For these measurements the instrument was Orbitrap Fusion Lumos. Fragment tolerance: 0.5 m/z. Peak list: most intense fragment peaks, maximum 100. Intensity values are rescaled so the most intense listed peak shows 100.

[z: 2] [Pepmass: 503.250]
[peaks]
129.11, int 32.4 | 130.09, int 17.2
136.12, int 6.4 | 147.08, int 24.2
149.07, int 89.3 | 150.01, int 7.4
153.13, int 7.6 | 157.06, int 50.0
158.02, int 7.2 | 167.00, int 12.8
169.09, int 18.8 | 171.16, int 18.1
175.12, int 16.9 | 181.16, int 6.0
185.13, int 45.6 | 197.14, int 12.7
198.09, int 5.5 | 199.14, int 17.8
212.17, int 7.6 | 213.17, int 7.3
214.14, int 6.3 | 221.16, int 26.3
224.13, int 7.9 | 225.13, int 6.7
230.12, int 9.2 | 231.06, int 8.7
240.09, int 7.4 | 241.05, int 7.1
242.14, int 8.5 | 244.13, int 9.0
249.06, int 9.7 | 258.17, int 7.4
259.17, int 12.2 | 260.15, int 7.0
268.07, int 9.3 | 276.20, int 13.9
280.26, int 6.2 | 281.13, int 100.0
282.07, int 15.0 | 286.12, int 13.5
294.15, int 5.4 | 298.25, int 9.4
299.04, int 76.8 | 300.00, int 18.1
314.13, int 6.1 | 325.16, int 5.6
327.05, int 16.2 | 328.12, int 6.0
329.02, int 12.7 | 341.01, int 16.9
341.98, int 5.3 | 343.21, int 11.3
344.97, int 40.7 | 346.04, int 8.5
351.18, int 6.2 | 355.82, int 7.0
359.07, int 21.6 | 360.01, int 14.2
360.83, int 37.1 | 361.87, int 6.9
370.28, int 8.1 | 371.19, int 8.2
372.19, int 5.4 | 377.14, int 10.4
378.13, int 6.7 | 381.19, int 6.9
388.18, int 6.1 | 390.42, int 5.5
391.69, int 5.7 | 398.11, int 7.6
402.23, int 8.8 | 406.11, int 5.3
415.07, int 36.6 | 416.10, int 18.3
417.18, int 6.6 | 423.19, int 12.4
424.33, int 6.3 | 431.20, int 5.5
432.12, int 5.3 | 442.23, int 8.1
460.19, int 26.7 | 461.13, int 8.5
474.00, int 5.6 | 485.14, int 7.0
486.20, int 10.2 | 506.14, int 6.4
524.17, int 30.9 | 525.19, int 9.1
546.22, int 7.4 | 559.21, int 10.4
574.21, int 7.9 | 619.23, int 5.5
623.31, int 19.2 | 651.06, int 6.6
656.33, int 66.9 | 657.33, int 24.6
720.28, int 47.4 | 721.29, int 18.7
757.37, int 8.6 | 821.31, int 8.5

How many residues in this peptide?
9 amino acid residues.

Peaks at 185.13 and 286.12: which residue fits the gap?
Measured gap 100.99 versus residue mass 101.05: a match to threonine (T).

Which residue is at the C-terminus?
Lysine [K].

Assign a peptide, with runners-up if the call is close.
1. SPTPVTM(ox)EK - confident, 99%

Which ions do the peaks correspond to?
| m/z | ion |
|---|---|
| 129.11 | y1-H2O |
| 147.08 | y1 |
| 157.06 | a2 |
| 167.00 | b2-H2O |
| 185.13 | b2 |
| 268.07 | b3-H2O |
| 276.20 | y2 |
| 286.12 | b3 |
| 360.83 | y6 2+ |
| 406.11 | y3-NH3 |
| 423.19 | y3 |
| 506.14 | y4-H2O |
| 524.17 | y4 |
| 525.19 | y4 M+1 |
| 623.31 | y5 |
| 720.28 | y6 |
| 721.29 | y6 M+1 |
| 821.31 | y7 |

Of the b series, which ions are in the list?
b2 and b3.

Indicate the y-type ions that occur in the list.
y1, y2, y3, y4, y5, y6 and y7.